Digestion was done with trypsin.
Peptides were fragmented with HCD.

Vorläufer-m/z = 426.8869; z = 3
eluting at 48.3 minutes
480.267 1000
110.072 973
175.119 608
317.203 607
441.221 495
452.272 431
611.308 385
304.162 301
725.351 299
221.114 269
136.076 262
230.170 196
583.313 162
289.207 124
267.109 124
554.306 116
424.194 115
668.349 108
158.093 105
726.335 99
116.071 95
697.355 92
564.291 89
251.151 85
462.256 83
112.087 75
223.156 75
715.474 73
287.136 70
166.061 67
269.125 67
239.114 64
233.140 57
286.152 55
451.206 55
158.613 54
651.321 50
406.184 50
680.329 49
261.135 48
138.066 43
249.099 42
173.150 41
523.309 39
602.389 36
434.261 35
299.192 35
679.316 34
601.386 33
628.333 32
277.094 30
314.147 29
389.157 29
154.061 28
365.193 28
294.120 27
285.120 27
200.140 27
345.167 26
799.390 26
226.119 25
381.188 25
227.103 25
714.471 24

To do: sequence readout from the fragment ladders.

Precursor m/z 426.8869 at 3+ works out to 1277.639 Da neutral mass.

Start at 19.018 (water plus a proton) and follow the y series from the C-terminus:
y1 175.119: +156.101 = R
y2 304.162: +129.043 = E
y3 441.221: +137.059 = H
y4 554.306: +113.085 = L/I
y5 668.349: +114.043 = N
y6 799.390: +131.041 = M
From the last y ion up to MH+: 479.26 = a gap (could be S + Y, after taking off the terminal +229.16, in either order)

b ions, from the N-terminus, starting at a proton (1.007):
b1 317.203: +316.196 = S with the terminal +229.16
b2 480.267: +163.064 = Y
b3 611.308: +131.041 = M
b4 725.351: +114.043 = N

Matched peptide: (tmt)-SYMNIHER. Calculated mass: 1277.639 Da. The steps do not tell L from I, so the letters chosen there are not shown by the ladders.

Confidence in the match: 0.99
Peak identities: Imm-H at 110.072, Imm-R-17 at 112.087, Imm-Y at 136.076, y1-17 at 158.093, y1 at 175.119, y3(2+) at 221.114, internal IH-28 at 223.156, whole tag at 230.170, internal HE-28 at 239.114, internal HE-18 at 249.099, internal IH at 251.151, internal HE at 267.109, y2-18 at 286.152, y2-17 at 287.136, a1 at 289.207, y2 at 304.162, b1 at 317.203, internal NIH at 365.193, y3-17 at 424.194, y3 at 441.221, a2 at 452.272, b2-18 at 462.256, b2 at 480.267, y4 at 554.306, a3 at 583.313, b3 at 611.308, y5-17 at 651.321, y5 at 668.349, a4 at 697.355, b4 at 725.351, y6 at 799.390